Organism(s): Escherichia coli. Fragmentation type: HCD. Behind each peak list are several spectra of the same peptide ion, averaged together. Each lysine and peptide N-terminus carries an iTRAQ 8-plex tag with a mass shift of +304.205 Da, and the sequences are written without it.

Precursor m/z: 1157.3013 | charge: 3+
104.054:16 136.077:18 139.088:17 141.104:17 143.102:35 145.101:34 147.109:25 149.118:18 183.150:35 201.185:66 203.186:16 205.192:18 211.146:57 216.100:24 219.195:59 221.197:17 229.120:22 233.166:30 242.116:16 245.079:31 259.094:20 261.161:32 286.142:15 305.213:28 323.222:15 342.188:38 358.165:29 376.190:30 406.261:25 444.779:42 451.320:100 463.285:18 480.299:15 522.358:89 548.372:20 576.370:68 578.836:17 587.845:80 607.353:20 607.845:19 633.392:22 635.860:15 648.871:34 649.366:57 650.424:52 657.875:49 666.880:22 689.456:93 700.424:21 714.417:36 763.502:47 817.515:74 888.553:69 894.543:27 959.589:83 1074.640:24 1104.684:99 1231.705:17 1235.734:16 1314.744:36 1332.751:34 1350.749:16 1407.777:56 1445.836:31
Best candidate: TGLIQAANTGTLFLDEIGDMPLMLQAK 99%
Modified residues: only the fixed ones; Elemental formula: C140[13C]14H257N37[15N]2O46S2; Calculated mass: 3468.8822 Da; Bonds covered: 19 of 26; Source protein: Putative uric acid sigma-54-dependent transcriptional regulator UacR (uacR, Q46802); Residues: 358-384; Residues the ladder does not order: N8-G10, F13-I17, P21-L22
Identified fragments: [(451.320, "y1"), (522.358, "y2"), (650.424, "y3"), (763.502, "y4"), (894.543, "y5"), (1104.684, "y7"), (1235.734, "y8"), (1350.749, "y9"), (1407.777, "y10"), (406.261, "b1"), (463.285, "b2"), (576.370, "b3"), (689.456, "b4"), (817.515, "b5"), (888.553, "b6"), (959.589, "b7"), (1231.705, "b10"), (1332.751, "b11"), (1445.836, "b12"), (633.392, "y3-NH3"), (666.880, "y9-H2O++"), (1314.744, "b11-H2O"), (548.372, "a3"), (183.150, "int PL-CO"), (211.146, "int PL"), (216.100, "int NT"), (229.120, "int LD"), (233.166, "int LF-CO"), (245.079, "int DE"), (261.161, "int LF"), (286.142, "int IGD"), (342.188, "int MPL"), (358.165, "int LDE"), (376.190, "int FLD"), (104.054, "immonium M"), (305.213, "tag ion")]